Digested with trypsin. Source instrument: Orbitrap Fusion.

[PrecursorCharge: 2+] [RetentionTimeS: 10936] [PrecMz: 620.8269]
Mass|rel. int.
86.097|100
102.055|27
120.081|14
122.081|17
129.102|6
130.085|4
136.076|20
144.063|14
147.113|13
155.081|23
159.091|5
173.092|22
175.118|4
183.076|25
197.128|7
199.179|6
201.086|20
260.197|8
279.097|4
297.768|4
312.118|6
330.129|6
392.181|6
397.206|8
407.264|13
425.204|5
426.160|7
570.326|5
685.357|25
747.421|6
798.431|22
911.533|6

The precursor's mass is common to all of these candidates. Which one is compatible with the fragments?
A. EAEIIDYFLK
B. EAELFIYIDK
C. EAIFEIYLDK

Answer: A
Matched b and y ion counts: 9 for A, 5 for B and 2 for C.

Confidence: almost certain
Assignments: 86.097 (Imm-L/I) | 102.055 (a1) | 120.081 (Imm-F) | 129.102 (y1-H2O) | 130.085 (y1-NH3) | 136.076 (Imm-Y) | 147.113 (y1) | 173.092 (a2) | 183.076 (b2-H2O) | 201.086 (b2) | 260.197 (y2) | 279.097 (int. DY) | 312.118 (b3-H2O) | 330.129 (b3) | 392.181 (int. IDY) | 407.264 (y3) | 425.204 (b4-H2O) | 570.326 (y4) | 685.357 (y5) | 798.431 (y6) | 911.533 (y7)